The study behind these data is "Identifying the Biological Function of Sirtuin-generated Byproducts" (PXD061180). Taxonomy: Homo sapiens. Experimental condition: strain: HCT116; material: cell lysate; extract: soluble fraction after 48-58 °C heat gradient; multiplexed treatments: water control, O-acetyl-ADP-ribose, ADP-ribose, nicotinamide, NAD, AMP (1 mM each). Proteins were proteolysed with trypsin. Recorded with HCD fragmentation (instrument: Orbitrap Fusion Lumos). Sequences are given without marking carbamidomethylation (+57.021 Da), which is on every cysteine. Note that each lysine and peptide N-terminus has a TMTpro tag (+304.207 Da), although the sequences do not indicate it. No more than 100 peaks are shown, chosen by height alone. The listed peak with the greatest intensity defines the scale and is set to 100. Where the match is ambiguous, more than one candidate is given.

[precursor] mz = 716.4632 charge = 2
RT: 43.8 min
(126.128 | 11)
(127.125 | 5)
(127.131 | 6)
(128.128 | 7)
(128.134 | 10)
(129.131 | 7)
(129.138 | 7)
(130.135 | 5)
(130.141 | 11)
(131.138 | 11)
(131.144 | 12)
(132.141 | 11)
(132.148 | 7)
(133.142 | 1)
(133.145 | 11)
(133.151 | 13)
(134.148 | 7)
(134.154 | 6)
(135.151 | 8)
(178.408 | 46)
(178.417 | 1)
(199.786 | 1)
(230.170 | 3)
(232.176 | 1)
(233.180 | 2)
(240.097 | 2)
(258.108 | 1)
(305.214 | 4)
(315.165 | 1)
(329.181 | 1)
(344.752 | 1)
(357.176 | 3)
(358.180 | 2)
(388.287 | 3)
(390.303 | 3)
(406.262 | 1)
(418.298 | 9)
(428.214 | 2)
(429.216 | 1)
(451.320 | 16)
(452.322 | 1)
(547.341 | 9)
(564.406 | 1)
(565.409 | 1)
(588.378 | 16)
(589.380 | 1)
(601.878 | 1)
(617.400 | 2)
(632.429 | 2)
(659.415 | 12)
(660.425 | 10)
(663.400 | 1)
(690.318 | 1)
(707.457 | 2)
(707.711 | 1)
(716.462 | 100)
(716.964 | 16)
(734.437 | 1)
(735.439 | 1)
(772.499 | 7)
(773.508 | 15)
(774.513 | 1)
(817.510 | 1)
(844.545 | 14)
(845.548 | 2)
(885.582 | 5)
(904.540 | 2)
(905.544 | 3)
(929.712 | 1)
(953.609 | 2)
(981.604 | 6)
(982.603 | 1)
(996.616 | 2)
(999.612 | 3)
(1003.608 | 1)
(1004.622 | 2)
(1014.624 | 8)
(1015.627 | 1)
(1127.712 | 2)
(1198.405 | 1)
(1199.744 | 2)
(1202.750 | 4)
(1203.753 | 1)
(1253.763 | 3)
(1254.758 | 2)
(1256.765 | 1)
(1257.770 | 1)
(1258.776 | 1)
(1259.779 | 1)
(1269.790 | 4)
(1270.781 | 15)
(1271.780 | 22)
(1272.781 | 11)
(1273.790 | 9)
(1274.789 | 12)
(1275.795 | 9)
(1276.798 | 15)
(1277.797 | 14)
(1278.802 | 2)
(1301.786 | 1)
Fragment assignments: prec²⁺ = 716.46 | prec²⁺+i = 716.96 | y1 = 451.32 | y2 = 588.38 | b4 = 773.51 | b5 = 844.55 | reporter = 133.15 | reporter = 131.14 | y3 = 659.42 | reporter = 133.15 | reporter = 130.14 | reporter = 131.14 | reporter = 132.14 | reporter = 126.13 | y3+i = 660.43 | reporter = 128.13 | b2 = 547.34 | b1 = 418.30 | reporter = 135.15 | y6 = 1014.62 | reporter = 128.13 | reporter = 132.15 | reporter = 134.15 | reporter = 129.14 | reporter = 129.13 | y4 = 772.50 | reporter = 134.15 | b6 = 981.60 | reporter = 127.13 | reporter = 130.14 | reporter = 127.13 | y5 = 885.58 | intact tag = 305.21 | a1 = 390.30 | a6 = 953.61 | prec-H2O²⁺ = 707.46 | a3 = 632.43 | b5+i = 845.55 | y6-H2O = 996.62 | b4+i = 774.51 | b6+i = 982.60 | y2+i = 589.38 | y1+i = 452.32 | y6+i = 1015.63 | reporter = 133.14
Peptide call: IELLAHK
Conf.: secure, 99%
Chemical formula: C54[13C]14H116N12[15N]4O16 | Calculated monoisotopic mass: 1430.9106 Da | Share of listed intensity explained: 65% | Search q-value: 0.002 | Source protein: Sialate O-acetylesterase (SIAE, Q9HAT2) | Species: Homo sapiens | Residues whose order the peaks leave open: none